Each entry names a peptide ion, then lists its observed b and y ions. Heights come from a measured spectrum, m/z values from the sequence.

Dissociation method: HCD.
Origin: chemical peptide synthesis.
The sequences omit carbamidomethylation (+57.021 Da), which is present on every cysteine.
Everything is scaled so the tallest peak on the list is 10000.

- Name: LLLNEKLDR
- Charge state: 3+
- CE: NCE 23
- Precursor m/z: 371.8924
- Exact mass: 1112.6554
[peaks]
m/z=175.119 | h=323 | label=y1
m/z=227.175 | h=1058 | label=b2
m/z=290.146 | h=110 | label=y2
m/z=330.687 | h=64 | label=y5^2
m/z=387.709 | h=1178 | label=y6^2
m/z=403.230 | h=277 | label=y3
m/z=444.251 | h=10000 | label=y7^2
m/z=500.793 | h=6421 | label=y8^2
m/z=531.325 | h=235 | label=y4
m/z=660.367 | h=267 | label=y5
m/z=774.410 | h=329 | label=y6

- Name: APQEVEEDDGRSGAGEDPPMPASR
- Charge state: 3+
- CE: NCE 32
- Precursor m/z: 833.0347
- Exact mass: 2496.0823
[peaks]
m/z=169.097 | h=621 | label=b2
m/z=175.119 | h=180 | label=y1
m/z=262.151 | h=41 | label=y2
m/z=297.156 | h=311 | label=b3
m/z=329.671 | h=83 | label=y6^2
m/z=378.197 | h=663 | label=y7^2
m/z=426.198 | h=912 | label=b4
m/z=430.241 | h=430 | label=y4
m/z=435.711 | h=36 | label=y8^2
m/z=525.267 | h=399 | label=b5
m/z=561.281 | h=96 | label=y5
m/z=613.768 | h=32 | label=b11^2
m/z=654.309 | h=157 | label=b6
m/z=658.334 | h=540 | label=y6
m/z=685.795 | h=30 | label=b13^2
m/z=714.338 | h=66 | label=y14^2
m/z=721.313 | h=42 | label=b14^2
m/z=742.849 | h=1161 | label=y15^2
m/z=755.387 | h=10000 | label=y7
m/z=783.352 | h=53 | label=b7
m/z=800.363 | h=645 | label=y16^2
m/z=857.876 | h=412 | label=y17^2
m/z=870.414 | h=91 | label=y8
m/z=871.859 | h=321 | label=b17^2
m/z=922.397 | h=584 | label=y18^2
m/z=986.919 | h=1194 | label=y19^2
m/z=1013.406 | h=71 | label=b9
m/z=1036.453 | h=938 | label=y20^2
m/z=1082.958 | h=36 | label=b21^2
m/z=1100.974 | h=807 | label=y21^2
m/z=1127.515 | h=63 | label=y11
m/z=1165.004 | h=421 | label=y22^2
m/z=1184.536 | h=33 | label=y12
m/z=1213.530 | h=40 | label=y23^2
m/z=1271.568 | h=58 | label=y13
m/z=1313.560 | h=29 | label=b12

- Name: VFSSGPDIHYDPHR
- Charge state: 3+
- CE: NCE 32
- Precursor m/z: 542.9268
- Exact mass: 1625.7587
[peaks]
m/z=175.119 | h=1819 | label=y1
m/z=247.144 | h=1956 | label=b2
m/z=312.178 | h=278 | label=y2
m/z=334.176 | h=246 | label=b3
m/z=409.231 | h=10000 | label=y3
m/z=412.694 | h=1038 | label=y6^2
m/z=469.236 | h=854 | label=y7^2
m/z=524.258 | h=880 | label=y4
m/z=526.749 | h=140 | label=y8^2
m/z=575.275 | h=1299 | label=y9^2
m/z=575.282 | h=1299 | label=b6
m/z=603.786 | h=2223 | label=y10^2
m/z=647.302 | h=2073 | label=y11^2
m/z=658.301 | h=124 | label=b12^2
m/z=687.321 | h=1954 | label=y5
m/z=690.309 | h=338 | label=b7
m/z=690.818 | h=5776 | label=y12^2
m/z=764.352 | h=1285 | label=y13^2
m/z=824.380 | h=2820 | label=y6
m/z=937.464 | h=611 | label=y7
m/z=1052.491 | h=202 | label=y8
m/z=1149.544 | h=178 | label=y9
m/z=1206.565 | h=226 | label=y10
m/z=1293.597 | h=77 | label=y11

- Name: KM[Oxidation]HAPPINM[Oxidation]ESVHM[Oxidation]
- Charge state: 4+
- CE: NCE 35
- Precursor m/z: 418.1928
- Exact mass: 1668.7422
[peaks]
m/z=166.053 | h=4253 | label=y1
m/z=201.594 | h=102 | label=y3^2
m/z=207.102 | h=2269 | label=b3^2
m/z=242.620 | h=1761 | label=b4^2
m/z=245.110 | h=388 | label=y4^2
m/z=276.138 | h=466 | label=b2
m/z=291.147 | h=6484 | label=b5^2
m/z=302.494 | h=188 | label=b8^3
m/z=303.112 | h=10000 | label=y2
m/z=339.673 | h=8501 | label=b6^2
m/z=351.505 | h=445 | label=b9^3
m/z=383.149 | h=282 | label=y6^2
m/z=396.215 | h=5259 | label=b7^2
m/z=402.181 | h=2683 | label=y3
m/z=413.197 | h=5332 | label=b3
m/z=453.237 | h=6577 | label=b8^2
m/z=484.234 | h=3882 | label=b4
m/z=489.213 | h=5796 | label=y4
m/z=526.754 | h=649 | label=b9^2
m/z=581.286 | h=1093 | label=b5
m/z=591.276 | h=164 | label=b10^2
m/z=618.255 | h=1516 | label=y5
m/z=678.339 | h=101 | label=b6
m/z=765.291 | h=127 | label=y6
m/z=791.423 | h=362 | label=b7
m/z=905.466 | h=92 | label=b8

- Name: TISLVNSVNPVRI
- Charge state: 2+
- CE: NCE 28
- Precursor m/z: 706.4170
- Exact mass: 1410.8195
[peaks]
m/z=132.102 | h=47 | label=y1
m/z=215.139 | h=4688 | label=b2
m/z=288.203 | h=1443 | label=y2
m/z=302.171 | h=2891 | label=b3
m/z=415.255 | h=1909 | label=b4
m/z=449.759 | h=145 | label=y8^2
m/z=484.324 | h=4551 | label=y4
m/z=499.293 | h=613 | label=y9^2
m/z=514.324 | h=1243 | label=b5
m/z=555.835 | h=172 | label=y10^2
m/z=598.367 | h=4033 | label=y5
m/z=599.351 | h=1066 | label=y11^2
m/z=628.366 | h=304 | label=b6
m/z=640.870 | h=376 | label=b12^2
m/z=655.893 | h=64 | label=y12^2
m/z=697.436 | h=2722 | label=y6
m/z=715.398 | h=276 | label=b7
m/z=784.468 | h=3179 | label=y7
m/z=814.467 | h=134 | label=b8
m/z=898.510 | h=10000 | label=y8
m/z=928.510 | h=226 | label=b9
m/z=997.579 | h=4702 | label=y9
m/z=1025.563 | h=36 | label=b10
m/z=1110.663 | h=1198 | label=y10
m/z=1124.631 | h=64 | label=b11
m/z=1197.695 | h=6216 | label=y11